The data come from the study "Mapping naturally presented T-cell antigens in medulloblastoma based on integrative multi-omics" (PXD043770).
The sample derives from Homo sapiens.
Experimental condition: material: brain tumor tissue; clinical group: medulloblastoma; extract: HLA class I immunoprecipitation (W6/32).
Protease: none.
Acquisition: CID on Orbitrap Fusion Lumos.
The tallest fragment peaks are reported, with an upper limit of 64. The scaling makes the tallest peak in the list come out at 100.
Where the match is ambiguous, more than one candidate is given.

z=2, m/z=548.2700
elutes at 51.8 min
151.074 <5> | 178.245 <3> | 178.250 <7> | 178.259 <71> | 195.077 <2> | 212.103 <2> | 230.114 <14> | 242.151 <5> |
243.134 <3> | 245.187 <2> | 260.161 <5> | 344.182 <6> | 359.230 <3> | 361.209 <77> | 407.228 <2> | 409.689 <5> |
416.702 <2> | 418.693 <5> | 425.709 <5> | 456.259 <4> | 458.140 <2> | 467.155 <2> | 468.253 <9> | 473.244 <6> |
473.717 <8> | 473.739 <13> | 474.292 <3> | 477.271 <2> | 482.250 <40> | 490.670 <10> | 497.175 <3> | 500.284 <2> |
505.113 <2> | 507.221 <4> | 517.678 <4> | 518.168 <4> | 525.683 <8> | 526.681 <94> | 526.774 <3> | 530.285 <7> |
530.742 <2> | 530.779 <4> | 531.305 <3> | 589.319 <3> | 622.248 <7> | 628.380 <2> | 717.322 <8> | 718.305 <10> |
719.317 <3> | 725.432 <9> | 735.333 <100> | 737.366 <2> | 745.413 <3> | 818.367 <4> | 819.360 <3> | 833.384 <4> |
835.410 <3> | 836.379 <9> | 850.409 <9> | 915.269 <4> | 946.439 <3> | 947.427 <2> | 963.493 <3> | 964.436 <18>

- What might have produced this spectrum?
    YQNTDITQL (confidence 0.98)

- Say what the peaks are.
  * 242.15 = y2-H2O
* 243.13 = y2-NH3
* 260.16 = y2
* 344.18 = y3-NH3
* 361.21 = y3
* 474.29 = y4
* 507.22 = b4
* 589.32 = y5
* 622.25 = b5
* 717.32 = b6-H2O
* 718.31 = b6-NH3
* 735.33 = b6
* 818.37 = b7-H2O
* 819.36 = b7-NH3
* 836.38 = b7
* 964.44 = b8

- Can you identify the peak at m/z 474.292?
  The peak at m/z 474.292 belongs to y4, i.e. the last 4 residues (ITQL), charge 1+.

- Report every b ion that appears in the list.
  b4, b5, b6, b7 and b8.

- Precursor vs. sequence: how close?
  m/z calculated: 548.2695. Resulting error: +1.0 ppm.

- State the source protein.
  Eomesodermin homolog (EOMES, O95936), residues 435 to 443; it is shared, with other genes numbering 1.